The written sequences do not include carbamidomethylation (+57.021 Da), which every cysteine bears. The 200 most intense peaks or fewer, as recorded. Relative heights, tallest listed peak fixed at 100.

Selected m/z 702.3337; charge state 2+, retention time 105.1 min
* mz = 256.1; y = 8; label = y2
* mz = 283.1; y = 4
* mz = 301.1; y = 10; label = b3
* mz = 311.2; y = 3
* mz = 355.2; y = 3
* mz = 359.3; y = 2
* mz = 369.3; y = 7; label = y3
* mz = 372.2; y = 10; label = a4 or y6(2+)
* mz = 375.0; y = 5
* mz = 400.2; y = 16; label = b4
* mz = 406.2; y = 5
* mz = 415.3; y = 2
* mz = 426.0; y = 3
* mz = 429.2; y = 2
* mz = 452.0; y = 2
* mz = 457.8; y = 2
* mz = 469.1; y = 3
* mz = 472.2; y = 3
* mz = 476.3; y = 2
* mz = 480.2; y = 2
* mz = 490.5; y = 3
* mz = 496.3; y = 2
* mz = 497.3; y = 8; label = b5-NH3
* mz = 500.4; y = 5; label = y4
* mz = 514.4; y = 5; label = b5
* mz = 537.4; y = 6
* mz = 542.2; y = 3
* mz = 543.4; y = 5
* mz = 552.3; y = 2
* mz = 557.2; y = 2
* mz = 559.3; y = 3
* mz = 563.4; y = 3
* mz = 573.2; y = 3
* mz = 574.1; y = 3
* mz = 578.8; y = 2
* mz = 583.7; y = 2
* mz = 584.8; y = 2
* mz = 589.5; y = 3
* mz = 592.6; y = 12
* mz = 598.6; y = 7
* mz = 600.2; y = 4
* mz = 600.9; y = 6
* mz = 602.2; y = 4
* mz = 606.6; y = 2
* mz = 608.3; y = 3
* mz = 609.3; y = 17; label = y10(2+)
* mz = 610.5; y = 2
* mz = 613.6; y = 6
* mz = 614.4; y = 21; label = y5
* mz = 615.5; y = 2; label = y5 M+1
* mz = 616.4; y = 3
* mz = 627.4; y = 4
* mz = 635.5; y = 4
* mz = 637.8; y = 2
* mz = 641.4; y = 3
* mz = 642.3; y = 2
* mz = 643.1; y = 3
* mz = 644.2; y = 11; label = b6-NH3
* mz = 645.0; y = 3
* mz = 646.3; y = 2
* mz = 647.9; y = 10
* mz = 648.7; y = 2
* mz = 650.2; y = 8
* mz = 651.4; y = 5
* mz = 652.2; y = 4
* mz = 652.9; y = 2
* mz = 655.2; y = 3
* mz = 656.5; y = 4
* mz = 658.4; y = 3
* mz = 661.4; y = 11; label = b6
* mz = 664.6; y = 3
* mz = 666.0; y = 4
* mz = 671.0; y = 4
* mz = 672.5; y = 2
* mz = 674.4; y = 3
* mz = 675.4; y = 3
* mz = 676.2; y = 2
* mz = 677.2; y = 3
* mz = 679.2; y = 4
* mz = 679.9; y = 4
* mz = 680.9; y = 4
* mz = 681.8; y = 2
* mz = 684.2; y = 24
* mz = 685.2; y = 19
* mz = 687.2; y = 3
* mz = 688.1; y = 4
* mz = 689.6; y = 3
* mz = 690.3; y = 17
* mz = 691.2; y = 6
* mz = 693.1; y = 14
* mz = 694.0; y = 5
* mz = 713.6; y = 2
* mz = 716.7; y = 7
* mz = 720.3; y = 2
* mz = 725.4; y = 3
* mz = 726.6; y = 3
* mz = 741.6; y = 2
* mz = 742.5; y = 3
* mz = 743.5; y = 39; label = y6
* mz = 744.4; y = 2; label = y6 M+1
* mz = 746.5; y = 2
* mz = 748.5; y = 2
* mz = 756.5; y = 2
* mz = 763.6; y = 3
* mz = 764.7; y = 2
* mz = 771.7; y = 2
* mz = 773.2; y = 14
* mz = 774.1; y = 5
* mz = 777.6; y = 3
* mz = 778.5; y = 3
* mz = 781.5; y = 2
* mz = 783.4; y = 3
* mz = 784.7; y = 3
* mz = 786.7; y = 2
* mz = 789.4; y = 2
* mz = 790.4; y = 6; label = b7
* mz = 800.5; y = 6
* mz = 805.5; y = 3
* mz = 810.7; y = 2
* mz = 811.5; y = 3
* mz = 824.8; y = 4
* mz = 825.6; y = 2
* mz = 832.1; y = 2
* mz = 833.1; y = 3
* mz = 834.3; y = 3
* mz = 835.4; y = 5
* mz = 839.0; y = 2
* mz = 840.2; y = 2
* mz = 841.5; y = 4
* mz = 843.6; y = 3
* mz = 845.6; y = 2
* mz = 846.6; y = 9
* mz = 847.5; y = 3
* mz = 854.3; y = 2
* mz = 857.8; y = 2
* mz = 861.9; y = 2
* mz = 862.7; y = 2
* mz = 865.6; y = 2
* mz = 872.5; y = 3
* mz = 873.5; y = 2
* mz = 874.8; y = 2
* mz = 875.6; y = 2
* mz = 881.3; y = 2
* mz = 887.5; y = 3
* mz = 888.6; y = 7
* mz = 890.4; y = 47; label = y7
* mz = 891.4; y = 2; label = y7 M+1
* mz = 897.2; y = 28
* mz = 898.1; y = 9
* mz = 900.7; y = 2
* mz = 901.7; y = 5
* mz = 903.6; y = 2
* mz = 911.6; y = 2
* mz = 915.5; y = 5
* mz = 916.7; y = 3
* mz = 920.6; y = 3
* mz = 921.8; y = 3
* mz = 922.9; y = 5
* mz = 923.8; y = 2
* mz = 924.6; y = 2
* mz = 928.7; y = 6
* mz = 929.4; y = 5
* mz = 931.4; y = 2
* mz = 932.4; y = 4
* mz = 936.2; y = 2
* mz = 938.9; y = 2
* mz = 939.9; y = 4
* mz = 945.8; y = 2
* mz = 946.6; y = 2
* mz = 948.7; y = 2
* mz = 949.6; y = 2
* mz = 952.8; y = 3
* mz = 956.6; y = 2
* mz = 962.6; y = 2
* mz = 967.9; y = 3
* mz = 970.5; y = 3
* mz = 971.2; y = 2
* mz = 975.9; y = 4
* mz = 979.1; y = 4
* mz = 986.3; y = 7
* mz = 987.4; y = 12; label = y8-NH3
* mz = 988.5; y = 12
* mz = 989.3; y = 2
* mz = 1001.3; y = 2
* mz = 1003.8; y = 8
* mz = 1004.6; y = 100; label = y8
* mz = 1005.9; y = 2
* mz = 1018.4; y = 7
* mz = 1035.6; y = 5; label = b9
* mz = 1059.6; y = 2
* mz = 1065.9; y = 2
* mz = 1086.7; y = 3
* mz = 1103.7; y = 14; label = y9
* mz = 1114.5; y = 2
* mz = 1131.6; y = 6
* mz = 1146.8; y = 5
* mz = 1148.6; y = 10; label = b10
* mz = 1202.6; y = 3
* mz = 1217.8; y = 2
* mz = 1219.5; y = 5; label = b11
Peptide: DANVNFENMLAR[Label:13C(6)15N(4)]
Match confidence: 99%
Monoisotopic mass: 1402.6539 Da
Cleavages seen: 10 of 11
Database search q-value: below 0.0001
Measured neutral mass: 1402.653 Da

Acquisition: In terms of species, the sample is from Staphylococcus aureus subsp. aureus str. Newman. The digesting enzyme was trypsin. For these spectra the fragmentation method was CID. Fragment tolerance: 0.5 m/z.